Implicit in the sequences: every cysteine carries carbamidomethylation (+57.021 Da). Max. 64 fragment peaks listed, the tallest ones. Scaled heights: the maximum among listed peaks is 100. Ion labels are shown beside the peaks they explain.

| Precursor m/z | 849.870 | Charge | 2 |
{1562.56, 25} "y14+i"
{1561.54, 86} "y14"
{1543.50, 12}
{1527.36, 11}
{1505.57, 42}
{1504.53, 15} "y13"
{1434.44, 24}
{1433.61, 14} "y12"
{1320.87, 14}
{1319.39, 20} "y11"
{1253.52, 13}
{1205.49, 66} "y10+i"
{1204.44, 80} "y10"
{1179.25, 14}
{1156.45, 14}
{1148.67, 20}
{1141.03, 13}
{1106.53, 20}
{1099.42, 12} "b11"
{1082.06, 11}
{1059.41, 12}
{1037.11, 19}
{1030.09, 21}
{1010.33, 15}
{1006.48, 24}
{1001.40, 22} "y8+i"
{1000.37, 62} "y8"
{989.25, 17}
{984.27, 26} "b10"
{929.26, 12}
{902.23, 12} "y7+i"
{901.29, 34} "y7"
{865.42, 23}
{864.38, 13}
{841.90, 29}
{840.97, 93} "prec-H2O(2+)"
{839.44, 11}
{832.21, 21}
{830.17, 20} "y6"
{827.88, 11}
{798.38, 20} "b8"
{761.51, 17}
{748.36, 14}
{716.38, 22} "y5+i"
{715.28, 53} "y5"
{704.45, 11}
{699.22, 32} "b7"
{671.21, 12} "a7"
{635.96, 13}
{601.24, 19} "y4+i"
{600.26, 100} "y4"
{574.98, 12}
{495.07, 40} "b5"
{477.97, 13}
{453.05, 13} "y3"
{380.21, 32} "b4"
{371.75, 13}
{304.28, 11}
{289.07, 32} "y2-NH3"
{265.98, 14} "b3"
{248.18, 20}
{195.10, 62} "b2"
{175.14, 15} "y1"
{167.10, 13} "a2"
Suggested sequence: HGANDGFVADDFFMR
Reliability: almost certain, 99%
Close rivals: none
Chemical formula: C75H103N21O23S | Intensity explained: 66% | Cleavages seen: 12 of 14 | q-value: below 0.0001 | Residues whose order the peaks leave open: G6-F7, F13-M14

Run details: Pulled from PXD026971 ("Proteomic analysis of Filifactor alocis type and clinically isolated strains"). Sample from Filifactor alocis. Plate-grown cells (FAA, anaerobic, 3 days) suspended in PBS, digested with PreOmics iST kit; nano-LC C18 (EASY-Spray) 110 min gradient, Orbitrap Fusion DDA, HCD ion trap MS/MS; pooled reference sample for Progenesis label-free quantification. Sample conditions: material: cells; medium: fastidious anaerobe agar; time: 3 days; extract: tryptic digest (PreOmics iST). The proteins underwent trypsin digestion. Fragmentation: HCD; instrument: Orbitrap Fusion. Fragment masses are of low resolution, good to about 0.5 m/z.